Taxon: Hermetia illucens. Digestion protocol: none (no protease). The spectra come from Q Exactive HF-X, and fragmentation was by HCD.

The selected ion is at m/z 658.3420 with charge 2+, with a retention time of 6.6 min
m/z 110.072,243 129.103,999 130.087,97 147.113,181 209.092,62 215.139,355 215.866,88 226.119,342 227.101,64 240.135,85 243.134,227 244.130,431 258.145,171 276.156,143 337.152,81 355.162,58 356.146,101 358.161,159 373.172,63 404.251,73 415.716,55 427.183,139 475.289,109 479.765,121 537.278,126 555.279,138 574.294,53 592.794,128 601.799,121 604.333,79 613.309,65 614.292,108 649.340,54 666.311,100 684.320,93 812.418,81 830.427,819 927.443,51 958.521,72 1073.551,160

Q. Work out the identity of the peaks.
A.
129.103	y1-H2O+
130.087	y1-NH3+
147.113	y1+
209.092	PE-H2O internal
215.139	a2+
227.101	PE internal
243.134	b2+
244.130	DK internal
258.145	y2-H2O+
276.156	y2+
355.162	EDK-H2O internal
356.146	PEE internal
358.161	b3+
373.172	EDK internal
404.251	y3+
415.716	y7++
427.183	PEEA internal
475.289	y4+
479.765	y8++
537.278	y9++
555.279	PEEAK internal
592.794	y10-H2O++
601.799	y10++
604.333	y5+
649.340	prec-H2O++
684.320	PEEAKE internal
812.418	y7-H2O+
830.427	y7+
958.521	y8+
1073.551	y9+

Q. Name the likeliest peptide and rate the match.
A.
1) IEDKPEEAKEK (prob. 99%)

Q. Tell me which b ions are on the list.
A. b2 and b3.